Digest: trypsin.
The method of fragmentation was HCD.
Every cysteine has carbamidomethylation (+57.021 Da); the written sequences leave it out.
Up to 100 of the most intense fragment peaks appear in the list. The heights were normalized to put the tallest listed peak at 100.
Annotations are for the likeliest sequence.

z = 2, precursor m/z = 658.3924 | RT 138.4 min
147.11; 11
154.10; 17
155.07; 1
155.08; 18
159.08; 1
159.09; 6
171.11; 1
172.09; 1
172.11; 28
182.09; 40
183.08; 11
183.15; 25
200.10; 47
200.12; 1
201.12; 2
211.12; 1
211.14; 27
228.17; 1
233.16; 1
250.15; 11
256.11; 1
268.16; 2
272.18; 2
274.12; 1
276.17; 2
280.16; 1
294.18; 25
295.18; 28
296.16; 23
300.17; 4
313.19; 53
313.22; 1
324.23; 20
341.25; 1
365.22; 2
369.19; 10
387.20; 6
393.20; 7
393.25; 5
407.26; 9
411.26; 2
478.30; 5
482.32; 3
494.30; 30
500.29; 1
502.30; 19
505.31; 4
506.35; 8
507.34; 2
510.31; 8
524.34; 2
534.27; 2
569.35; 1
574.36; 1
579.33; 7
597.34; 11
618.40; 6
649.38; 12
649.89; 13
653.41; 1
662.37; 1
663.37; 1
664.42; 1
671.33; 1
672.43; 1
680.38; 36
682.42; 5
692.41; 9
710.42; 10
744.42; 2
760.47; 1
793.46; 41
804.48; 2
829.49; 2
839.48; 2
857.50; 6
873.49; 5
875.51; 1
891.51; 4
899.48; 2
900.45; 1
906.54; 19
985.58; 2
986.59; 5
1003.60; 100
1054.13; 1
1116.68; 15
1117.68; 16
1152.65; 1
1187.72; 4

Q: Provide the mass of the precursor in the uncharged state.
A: By the relation M = (m/z − 1.00728) × 2, M is 1314.770 Da.

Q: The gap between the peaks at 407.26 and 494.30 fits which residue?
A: The interval measures 87.04 and matches serine (S), residue mass 87.03.

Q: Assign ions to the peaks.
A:
147.11,y1
159.09,imm W
172.11,a2
182.09,b2-H2O
183.08,b2-NH3
183.15,int. LP-CO
200.10,b2
201.12,int. SL
211.14,int. LP
256.11,int. WS-H2O
272.18,int. LW-CO
274.12,int. WS
276.17,y2-H2O
294.18,y2
295.18,b3-H2O
296.16,b3-NH3
300.17,int. LW
313.19,b3
324.23,int. LPL
369.19,int. LWS-H2O
387.20,int. LWS
407.26,y3
494.30,y4
502.30,y8 2+
505.31,b5-H2O
510.31,int. PLLW
534.27,int. WSLF
597.34,int. PLLWS
618.40,b6-H2O
649.38,p-H2O 2+
649.89,p-H2O 2+ isotope
680.38,y5
710.42,int. PLLWSL
793.46,y6
804.48,b7-H2O
891.51,b8-H2O
906.54,y7
985.58,y8-H2O
1003.60,y8
1116.68,y9
1117.68,y9 isotope
1152.65,b10-NH3
1187.72,y10

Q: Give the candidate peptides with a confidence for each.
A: QALPLLWSLFK
Estimated probability: 0.99
Could also be: n/a

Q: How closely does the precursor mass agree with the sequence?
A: The theoretical value, m/z 658.3923, yields a relative error of +0.2 ppm.

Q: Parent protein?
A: Acetyl-CoA acyltransferase (B9G79_09880, A0A1Z3N8S5, Bdellovibrio bacteriovorus), residues 147 to 157.

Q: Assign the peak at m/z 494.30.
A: The peak at m/z 494.30 comes from y4, that is, the last 4 residues (SLFK), charge 1+.